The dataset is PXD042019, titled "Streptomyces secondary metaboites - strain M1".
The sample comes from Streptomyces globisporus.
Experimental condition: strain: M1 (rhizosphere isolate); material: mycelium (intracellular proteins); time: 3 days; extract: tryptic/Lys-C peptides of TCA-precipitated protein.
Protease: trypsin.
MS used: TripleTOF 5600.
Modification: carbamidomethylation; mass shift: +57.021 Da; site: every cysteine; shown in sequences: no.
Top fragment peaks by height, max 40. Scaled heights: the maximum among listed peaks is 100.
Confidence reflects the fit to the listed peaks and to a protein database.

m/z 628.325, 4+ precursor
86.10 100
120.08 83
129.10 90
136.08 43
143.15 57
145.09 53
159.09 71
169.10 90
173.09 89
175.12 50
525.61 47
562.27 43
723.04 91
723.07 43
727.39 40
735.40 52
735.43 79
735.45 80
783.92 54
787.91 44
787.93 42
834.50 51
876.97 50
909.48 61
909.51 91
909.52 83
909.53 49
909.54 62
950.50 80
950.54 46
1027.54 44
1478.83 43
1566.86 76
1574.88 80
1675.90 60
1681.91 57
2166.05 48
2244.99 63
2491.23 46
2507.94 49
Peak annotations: [(86.10, "L/I immonium"), (120.08, "F immonium"), (159.09, "W immonium"), (173.09, "b2"), (562.27, "int. FWLD"), (723.04, "y19+++"), (727.39, "y7-NH3"), (783.92, "y14++"), (876.97, "y15++"), (950.50, "y16++")]
Ranking:
1. ATGNPAVFWLDETRAHDANLIAK - 60%
2. none of these - 40%
Precursor neutral mass: 2509.271 Da